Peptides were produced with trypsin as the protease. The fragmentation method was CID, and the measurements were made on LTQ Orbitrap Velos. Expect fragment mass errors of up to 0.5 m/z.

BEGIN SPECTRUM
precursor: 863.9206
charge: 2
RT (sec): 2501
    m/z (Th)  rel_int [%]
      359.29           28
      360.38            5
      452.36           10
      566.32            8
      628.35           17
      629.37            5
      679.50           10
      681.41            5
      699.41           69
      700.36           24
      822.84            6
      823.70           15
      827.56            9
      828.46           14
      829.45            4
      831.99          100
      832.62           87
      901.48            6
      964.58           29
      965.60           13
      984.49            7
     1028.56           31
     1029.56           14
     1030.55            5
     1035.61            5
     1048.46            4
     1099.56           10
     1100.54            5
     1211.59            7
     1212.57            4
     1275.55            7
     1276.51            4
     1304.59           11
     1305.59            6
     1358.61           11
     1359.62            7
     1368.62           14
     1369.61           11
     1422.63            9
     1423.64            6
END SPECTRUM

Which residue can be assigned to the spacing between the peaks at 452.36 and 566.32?
gap=113.96; residue=asparagine (N); residue mass=114.04

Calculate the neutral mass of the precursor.
By the relation M = (m/z − 1.00728) × 2, M is 1725.827 Da.

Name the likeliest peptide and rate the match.
  [iTRAQ8plex]-FNLM[Oxidation]SDAPGDSPR 0.99

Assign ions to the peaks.
y3	359.29
y3 isotope	360.38
b1	452.36
b2	566.32
y6	628.35
b3	679.50
y7-H2O	681.41
y7	699.41
y7 isotope	700.36
y9	901.48
b6	1028.56
b6 isotope	1029.56
y10	1048.46
b7	1099.56
b7 isotope	1100.54
y12	1275.55
y12 isotope	1276.51
b10	1368.62
b10 isotope	1369.61